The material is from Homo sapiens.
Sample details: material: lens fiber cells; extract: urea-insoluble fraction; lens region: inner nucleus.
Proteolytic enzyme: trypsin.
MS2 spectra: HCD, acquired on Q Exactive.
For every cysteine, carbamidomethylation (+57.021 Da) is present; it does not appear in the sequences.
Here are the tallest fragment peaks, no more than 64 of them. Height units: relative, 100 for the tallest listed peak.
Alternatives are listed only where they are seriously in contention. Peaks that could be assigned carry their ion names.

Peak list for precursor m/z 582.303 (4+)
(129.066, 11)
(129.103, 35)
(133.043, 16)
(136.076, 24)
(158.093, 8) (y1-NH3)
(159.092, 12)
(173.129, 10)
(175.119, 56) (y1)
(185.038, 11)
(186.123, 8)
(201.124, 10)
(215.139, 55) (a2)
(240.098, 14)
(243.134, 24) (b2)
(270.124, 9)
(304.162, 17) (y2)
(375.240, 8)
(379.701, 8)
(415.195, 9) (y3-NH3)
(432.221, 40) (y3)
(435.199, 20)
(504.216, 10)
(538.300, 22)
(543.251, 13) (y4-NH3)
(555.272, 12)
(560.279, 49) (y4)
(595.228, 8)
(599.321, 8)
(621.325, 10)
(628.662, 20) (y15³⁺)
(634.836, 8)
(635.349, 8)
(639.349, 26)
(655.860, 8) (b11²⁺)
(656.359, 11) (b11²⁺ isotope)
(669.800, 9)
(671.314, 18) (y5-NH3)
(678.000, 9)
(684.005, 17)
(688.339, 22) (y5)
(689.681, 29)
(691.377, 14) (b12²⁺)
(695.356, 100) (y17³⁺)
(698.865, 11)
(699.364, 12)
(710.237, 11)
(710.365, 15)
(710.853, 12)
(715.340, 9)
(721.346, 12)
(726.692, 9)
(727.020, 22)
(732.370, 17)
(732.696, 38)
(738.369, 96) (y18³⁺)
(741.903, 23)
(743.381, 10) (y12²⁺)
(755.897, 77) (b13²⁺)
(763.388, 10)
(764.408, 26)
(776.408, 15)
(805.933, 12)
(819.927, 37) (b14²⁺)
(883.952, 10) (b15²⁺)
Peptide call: LEAELREIRAEAEQQQQER (99%)
Modifications: none
Theoretical neutral mass: 2325.1673 Da
From protein: Phakinin (BFSP2, Q13515)
Residues: 370-388
Protein's organism: Homo sapiens
Precursor neutral mass: 2325.183 Da
Stretches of unproven order: A3-E4, L5-E7, I8-E11